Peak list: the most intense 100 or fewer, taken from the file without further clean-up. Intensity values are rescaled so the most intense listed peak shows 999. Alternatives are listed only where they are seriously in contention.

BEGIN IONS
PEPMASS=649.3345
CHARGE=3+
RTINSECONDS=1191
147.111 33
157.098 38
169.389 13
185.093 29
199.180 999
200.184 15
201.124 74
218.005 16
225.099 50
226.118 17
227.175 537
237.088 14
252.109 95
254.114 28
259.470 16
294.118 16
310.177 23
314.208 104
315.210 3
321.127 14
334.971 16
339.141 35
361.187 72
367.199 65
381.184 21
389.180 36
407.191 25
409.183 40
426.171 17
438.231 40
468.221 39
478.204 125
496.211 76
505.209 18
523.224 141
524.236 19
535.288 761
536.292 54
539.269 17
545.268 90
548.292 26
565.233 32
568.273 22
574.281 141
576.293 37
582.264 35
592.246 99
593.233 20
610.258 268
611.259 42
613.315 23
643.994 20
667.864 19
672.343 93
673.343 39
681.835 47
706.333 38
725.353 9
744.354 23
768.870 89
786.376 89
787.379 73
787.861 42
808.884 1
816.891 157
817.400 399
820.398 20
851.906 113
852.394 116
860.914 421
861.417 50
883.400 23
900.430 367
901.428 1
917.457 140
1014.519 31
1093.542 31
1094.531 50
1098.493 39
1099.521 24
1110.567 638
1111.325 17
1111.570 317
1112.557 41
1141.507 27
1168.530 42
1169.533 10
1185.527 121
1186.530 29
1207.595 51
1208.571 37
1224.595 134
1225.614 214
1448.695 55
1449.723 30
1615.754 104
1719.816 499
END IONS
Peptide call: ILSPSSHNPINNHPAGYK (confidence 0.99)
Share of listed intensity explained: 63% | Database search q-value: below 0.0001 | Protein match: Amine oxidase (SMACR_08598, A0A8S8ZVK4) | Measured neutral mass: 1944.982 Da | Order not fixed by the main ion series: P4-S5, S6-H7, P9-I10
Marked peaks:
147.111  y1
310.177  y2
367.199  y3
438.231  y4
535.288  y5
672.343  y6
786.376  y7
900.430  y8
1110.567  y10
1224.595  y11
1448.695  y13
816.891  y15^2
1719.816  y16
227.175  b2
314.208  b3
883.400  y8-NH3
1093.542  y10-NH3
1207.595  y11-NH3
1615.754  y15-NH3
851.906  y16-NH3^2
199.180  a2
157.098  internal SP-CO
185.093  internal SP
201.124  internal LS
225.099  internal SH
226.118  internal PAG
252.109  internal HN
321.127  internal SHN-H2O
339.141  internal SHN
389.180  internal PAGY
409.183  internal PSSH
426.171  internal SSHN
523.224  internal PSSHN
673.343  internal PINNHP
200.184  a2 isotope
315.210  b3 isotope
536.292  y5 isotope
787.379  y7 isotope
901.428  y8 isotope
1111.570  y10 isotope

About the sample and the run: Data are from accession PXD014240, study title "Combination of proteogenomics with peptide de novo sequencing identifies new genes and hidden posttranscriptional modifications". Organism(s): Sordaria macrospora. The sample: strain: R19027 (wild type); genotype: wild type; genome: PRJNA391581; material: mycelium; time: 7 days; medium: BMM liquid medium; method: trypsin digestion, pH 8. Protease: trypsin.